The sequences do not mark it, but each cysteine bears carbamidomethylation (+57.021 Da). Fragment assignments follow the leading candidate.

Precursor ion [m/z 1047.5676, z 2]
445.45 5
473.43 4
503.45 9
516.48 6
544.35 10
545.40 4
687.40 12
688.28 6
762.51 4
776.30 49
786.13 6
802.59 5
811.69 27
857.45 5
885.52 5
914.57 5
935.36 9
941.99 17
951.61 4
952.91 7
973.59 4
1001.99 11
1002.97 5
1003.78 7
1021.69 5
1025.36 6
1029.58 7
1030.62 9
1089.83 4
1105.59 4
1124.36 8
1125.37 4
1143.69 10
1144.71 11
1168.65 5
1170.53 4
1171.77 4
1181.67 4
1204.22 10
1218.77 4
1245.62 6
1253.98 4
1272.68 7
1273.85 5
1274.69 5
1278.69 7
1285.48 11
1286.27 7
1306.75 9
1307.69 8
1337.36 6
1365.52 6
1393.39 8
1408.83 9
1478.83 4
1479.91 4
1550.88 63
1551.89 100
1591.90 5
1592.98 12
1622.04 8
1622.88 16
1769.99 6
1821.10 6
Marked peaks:
445.45,a4
473.43,b4
503.45,y4
516.48,a5
544.35,b5
545.40,b5 iso1
687.40,y6
688.28,y6 iso1
776.30,y13++
811.69,y14++
914.57,y8
941.99,y16++
951.61,b8
1029.58,y9
1143.69,y10
1306.75,y11
1307.69,y11 iso1
1478.83,b13
1479.91,b13 iso1
1550.88,y13
1591.90,b14
1622.04,y14
Sequence: VLLFAPFYNDQVALDIQK [confident]
Molecular formula: C100H152N22O27
Calculated monoisotopic mass: 2093.1197 Da
Mass error: +0.4 ppm
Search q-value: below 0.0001
Neutral mass: 2093.121 Da
Stretches of unproven order: V1-L2, L3-F4, P6-F7, Q11-V12, D15-K18

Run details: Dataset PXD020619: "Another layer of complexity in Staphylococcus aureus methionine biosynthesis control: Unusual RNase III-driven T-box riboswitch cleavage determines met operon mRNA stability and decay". Source species: Staphylococcus aureus subsp. aureus str. Newman. Enzyme used for proteolysis: trypsin. The technique used to fragment the peptides was CID. Fragment masses are of low resolution, good to about 0.5 m/z.